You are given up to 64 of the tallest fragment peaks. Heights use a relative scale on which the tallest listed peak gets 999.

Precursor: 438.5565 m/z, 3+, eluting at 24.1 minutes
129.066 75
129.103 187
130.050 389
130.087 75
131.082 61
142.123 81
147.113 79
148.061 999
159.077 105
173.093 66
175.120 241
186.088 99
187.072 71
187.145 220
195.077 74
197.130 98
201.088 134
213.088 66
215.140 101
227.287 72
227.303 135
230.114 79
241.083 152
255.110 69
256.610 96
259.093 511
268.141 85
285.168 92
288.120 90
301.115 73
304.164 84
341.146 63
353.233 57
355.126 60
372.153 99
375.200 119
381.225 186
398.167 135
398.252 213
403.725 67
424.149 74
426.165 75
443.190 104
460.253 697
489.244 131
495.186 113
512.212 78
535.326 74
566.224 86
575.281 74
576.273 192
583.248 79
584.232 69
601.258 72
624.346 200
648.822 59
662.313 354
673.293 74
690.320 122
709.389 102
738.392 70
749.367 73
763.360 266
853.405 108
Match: QRLPENSNAER
Match probability: 0.99
PTMs: none
Calculated monoisotopic mass: 1312.6484 Da
Mass error: -0.5 ppm
Bonds covered: 8 of 10
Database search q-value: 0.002
Neutral mass: 1312.648 Da
Order taken from the database: Q1-R2, P4-E5
Explained peaks: {"y1": 175.120, "b2-17": 268.141, "b2": 285.168, "y2": 304.164, "y3": 375.200, "b3-17": 381.225, "b3": 398.252, "y4": 489.244, "y5": 576.273, "b5": 624.346, "y6-17": 673.293, "y6": 690.320, "b6": 738.392}

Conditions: Organism(s): Arabidopsis thaliana. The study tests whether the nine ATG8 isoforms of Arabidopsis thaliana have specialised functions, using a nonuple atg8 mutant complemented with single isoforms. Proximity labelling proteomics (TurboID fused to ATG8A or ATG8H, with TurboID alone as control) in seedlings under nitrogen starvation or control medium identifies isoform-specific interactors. Conditions of this sample: strain: Col-0; material: seedlings, 7-day-old; extract: streptavidin pull-down of biotinylated proteins, on-bead trypsin digest. Proteolysis: trypsin. Instrument used: Orbitrap Exploris 480. Fragmentation used: HCD.